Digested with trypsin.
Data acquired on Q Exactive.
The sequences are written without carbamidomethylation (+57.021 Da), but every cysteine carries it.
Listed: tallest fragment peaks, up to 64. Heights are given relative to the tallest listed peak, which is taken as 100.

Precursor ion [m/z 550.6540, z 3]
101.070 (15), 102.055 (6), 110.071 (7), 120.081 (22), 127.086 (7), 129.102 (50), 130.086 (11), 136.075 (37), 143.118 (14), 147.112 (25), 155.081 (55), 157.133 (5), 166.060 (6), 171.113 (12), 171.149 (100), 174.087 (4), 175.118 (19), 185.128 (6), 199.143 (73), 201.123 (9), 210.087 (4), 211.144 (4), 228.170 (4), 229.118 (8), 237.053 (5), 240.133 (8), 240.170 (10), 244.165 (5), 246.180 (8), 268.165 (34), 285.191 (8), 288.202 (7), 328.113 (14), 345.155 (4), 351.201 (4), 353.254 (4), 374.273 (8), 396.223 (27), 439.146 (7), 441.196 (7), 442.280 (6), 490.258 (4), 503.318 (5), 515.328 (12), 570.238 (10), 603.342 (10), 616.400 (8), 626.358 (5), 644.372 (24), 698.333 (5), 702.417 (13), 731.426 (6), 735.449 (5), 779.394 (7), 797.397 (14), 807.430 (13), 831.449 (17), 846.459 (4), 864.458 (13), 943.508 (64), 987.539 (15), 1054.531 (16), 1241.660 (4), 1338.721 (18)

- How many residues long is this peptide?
  Number of residues: 15.

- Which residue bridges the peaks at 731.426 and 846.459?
  Gap 115.033: aspartate (D), residue mass 115.027.

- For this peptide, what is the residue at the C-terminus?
  That is lysine (K).

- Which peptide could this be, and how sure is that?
    VVLPGIQPDDLEKVK | 99%

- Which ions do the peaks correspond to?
  147.11 → y1
246.18 → y2
374.27 → y3
503.32 → y4
616.40 → y5
731.43 → y6
846.46 → y7
943.51 → y8
1241.66 → y11
1338.72 → y12
199.14 → b2
129.10 → y1-18
130.09 → y1-17
228.17 → y2-18
1054.53 → y9-17
171.15 → a2
268.17 → internal LPG
328.11 → internal PDD
396.22 → internal PGIQ
441.20 → internal PDDL
570.24 → internal PDDLE
698.33 → internal PDDLEK
101.07 → imm. Q
102.06 → imm. E
Probably co-isolated: IGVEVLESVR, 2+, precursor 550.82. Ions: b2 171.11, y1 175.12, y4 490.26, y5 603.34, y6 702.42, y7 831.45, y9 987.54